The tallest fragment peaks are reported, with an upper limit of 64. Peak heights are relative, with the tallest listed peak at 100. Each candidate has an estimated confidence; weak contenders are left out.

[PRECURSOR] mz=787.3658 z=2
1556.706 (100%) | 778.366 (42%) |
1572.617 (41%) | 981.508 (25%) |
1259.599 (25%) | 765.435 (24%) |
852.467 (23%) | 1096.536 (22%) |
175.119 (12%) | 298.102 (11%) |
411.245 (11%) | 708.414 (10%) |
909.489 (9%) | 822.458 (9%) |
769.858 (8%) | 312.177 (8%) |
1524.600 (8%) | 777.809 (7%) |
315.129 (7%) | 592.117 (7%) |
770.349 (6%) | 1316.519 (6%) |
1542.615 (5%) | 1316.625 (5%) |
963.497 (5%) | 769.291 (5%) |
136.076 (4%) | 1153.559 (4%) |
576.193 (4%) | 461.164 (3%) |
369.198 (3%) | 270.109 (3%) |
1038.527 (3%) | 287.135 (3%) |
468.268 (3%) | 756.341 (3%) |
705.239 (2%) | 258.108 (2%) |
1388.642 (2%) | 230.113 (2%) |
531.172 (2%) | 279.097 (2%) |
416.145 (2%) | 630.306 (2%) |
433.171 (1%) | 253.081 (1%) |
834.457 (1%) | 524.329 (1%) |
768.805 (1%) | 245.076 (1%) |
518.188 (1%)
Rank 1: unassigned
Measured neutral mass: 1572.717 Da

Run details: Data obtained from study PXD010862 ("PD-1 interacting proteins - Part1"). Taxon: Mus musculus. Sample details: material: CD4+ effector T cells; extract: Strep-Tactin affinity purification of PD-1 complexes. Protease used: trypsin. Measured on Orbitrap Fusion Lumos. Note that fragments of known charge are reported as if singly charged.